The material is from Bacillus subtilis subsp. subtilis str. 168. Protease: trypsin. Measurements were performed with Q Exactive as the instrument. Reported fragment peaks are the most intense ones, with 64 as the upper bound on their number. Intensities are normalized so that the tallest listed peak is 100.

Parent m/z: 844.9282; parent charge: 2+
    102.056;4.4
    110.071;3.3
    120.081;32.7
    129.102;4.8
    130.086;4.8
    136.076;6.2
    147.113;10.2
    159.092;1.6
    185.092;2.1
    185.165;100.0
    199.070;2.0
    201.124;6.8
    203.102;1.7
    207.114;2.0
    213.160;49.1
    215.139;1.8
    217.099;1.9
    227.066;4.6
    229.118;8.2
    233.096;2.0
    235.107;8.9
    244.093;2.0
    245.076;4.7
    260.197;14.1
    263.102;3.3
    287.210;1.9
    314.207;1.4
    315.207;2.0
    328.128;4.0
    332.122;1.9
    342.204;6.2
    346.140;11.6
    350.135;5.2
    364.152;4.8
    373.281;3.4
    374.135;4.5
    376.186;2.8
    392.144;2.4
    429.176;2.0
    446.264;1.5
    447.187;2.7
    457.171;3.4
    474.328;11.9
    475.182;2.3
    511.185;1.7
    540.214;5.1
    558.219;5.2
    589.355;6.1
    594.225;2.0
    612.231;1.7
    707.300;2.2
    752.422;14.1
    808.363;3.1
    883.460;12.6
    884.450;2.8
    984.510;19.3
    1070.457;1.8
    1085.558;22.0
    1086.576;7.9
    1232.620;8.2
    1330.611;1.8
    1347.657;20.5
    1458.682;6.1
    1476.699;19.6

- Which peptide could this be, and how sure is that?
  1) LVEN[+0.9840]FTTMYDTILK (prob. 99%)

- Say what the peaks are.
  102.056 = immonium E, 120.081 = immonium F, 129.102 = y1-H2O, 130.086 = y1-NH3, 136.076 = immonium Y, 147.113 = y1, 185.092 = int TT-H2O, 185.165 = a2, 201.124 = int VE-CO, 203.102 = int TT, 213.160 = b2, 215.139 = int TI, 227.066 = int EN[+0.9840]-H2O, 229.118 = int VE, 233.096 = int TM, 235.107 = int N[+0.9840]F-CO, 245.076 = int EN[+0.9840], 260.197 = y2, 263.102 = int N[+0.9840]F, 314.207 = a3, 342.204 = b3, 346.140 = int N[+0.9840]FT-H2O, 364.152 = int N[+0.9840]FT, 373.281 = y3, 374.135 = int EN[+0.9840]F-H2O, 392.144 = int EN[+0.9840]F, 474.328 = y4, 511.185 = int TMYD, 589.355 = y5, 752.422 = y6, 883.460 = y7, 984.510 = y8, 1085.558 = y9, 1232.620 = y10, 1347.657 = y11, 1458.682 = y12-H2O, 1476.699 = y12